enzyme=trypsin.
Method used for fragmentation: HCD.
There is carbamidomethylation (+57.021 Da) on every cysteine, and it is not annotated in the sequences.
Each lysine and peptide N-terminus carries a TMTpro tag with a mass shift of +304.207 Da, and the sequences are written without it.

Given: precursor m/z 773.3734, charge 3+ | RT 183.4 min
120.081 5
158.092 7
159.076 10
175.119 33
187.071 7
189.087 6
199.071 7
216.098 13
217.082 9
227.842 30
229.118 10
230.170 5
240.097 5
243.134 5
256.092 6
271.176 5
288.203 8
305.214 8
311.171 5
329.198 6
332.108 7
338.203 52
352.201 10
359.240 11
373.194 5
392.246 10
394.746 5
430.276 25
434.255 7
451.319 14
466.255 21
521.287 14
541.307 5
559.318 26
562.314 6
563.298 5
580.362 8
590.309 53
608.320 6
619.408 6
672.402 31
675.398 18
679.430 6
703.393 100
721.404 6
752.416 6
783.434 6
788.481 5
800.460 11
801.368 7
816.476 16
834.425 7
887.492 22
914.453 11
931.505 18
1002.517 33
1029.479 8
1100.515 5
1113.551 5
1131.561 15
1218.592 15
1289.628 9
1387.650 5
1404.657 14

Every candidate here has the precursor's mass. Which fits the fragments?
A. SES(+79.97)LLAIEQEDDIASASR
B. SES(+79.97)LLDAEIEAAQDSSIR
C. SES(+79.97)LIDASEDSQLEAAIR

Result: C, SES(+79.97)LIDASEDSQLEAAIR.

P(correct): 0.99
Fragment ions:
mz,ion
158.092,y1-NH3
159.076,int AS
175.119,y1
187.071,int DA
189.087,int SE-CO
199.071,int SE-H2O
216.098,int SQ
217.082,int SE
229.118,int ID
243.134,int LE
271.176,y2-NH3
288.203,y2
305.214,whole tag
332.108,int SED
359.240,y3
392.246,b1
430.276,y4
521.287,b2
541.307,y5-H2O
559.318,y5
590.309,b3-H3PO4
672.402,y6
703.393,b4-H3PO4
783.434,y7-NH3
800.460,y7
801.368,b4
816.476,b5-H3PO4
887.492,y8
914.453,b5
931.505,b6-H3PO4
1002.517,y9
1029.479,b6
1100.515,b7
1113.551,y10-H2O
1131.561,y10
1218.592,y11
1289.628,y12
1404.657,y13